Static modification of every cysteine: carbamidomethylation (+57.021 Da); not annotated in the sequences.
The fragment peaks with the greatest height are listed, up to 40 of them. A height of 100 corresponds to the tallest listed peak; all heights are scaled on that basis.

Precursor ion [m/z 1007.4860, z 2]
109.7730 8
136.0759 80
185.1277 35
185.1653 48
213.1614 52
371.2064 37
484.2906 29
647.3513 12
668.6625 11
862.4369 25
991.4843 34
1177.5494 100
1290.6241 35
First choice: VLYSNM(+15.99)LGEENTYLWR(+10.01) (0.99)
Modifications: oxidation on M6 and a heavy SILAC label on R16; Elemental formula: C84[13C]6H134N18[15N]4O28S; Error: +1.6 ppm; Intensity explained: 96%; Cleavages seen: 9 of 15; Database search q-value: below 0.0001; Order taken from the database: V1-L2, Y3-M6, G8-E9, N11-T12
Fragment ions:
109.7730 8 ?
136.0759 80 immonium Y
185.1277 35 y1
185.1653 48 a2
213.1614 52 b2
371.2064 37 y2
484.2906 29 y3
647.3513 12 y4
668.6625 11 ?
862.4369 25 y6
991.4843 34 y7
1177.5494 100 y9
1290.6241 35 y10

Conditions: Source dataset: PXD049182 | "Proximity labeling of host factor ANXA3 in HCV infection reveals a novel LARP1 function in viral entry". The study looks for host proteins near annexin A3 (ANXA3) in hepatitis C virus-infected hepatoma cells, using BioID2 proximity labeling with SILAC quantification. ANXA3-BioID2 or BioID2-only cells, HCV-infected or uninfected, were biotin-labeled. Conditions of this sample: organism: Homo sapiens; hepatitis C virus; strain: Huh7.5; material: cell lysate streptavidin pull-down; extract: biotinylated proteins, streptavidin enrichment, in-gel trypsin digest. The enzyme used for digestion was trypsin. Mass spectrometer: Q Exactive. Fragmentation method: HCD.